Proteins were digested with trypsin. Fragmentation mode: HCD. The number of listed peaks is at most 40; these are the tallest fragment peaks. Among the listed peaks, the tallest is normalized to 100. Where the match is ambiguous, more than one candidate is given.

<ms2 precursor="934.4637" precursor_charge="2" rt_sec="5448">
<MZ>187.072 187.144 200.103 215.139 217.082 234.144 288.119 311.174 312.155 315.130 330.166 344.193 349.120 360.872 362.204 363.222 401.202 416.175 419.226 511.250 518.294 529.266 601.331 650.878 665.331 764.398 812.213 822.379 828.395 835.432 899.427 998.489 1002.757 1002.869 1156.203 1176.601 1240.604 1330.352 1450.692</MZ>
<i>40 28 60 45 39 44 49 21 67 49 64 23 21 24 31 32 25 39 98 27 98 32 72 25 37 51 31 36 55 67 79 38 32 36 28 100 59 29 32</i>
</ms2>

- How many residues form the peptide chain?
  18 amino acid residues.

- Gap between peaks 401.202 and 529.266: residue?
  The match is glutamine (Q): gap 128.064, residue mass 128.059.

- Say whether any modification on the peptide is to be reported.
  Yes. Modification list: oxidation on M13.

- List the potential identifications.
  LTDAQVGNAVAYM(+15.99)VGQSK (firm)

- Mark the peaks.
  1176.601: y12-CH4SO
518.294: y5
419.226: y4
899.427: y8
601.331: y6-CH4SO
835.432: y8-CH4SO
312.155: b3-H2O
330.166: b3
200.103: int AQ
1240.604: y12
828.395: y7
764.398: y7-CH4SO
288.119: int TDA
315.130: int DAQ
215.139: b2
234.144: y2
187.072: int DA
217.082: int TD
416.175: int TDAQ
998.489: y9
665.331: y6
1450.692: y14-NH3
529.266: b5
362.204: y3
187.144: a2
511.250: b5-H2O
401.202: b4
344.193: y3-H2O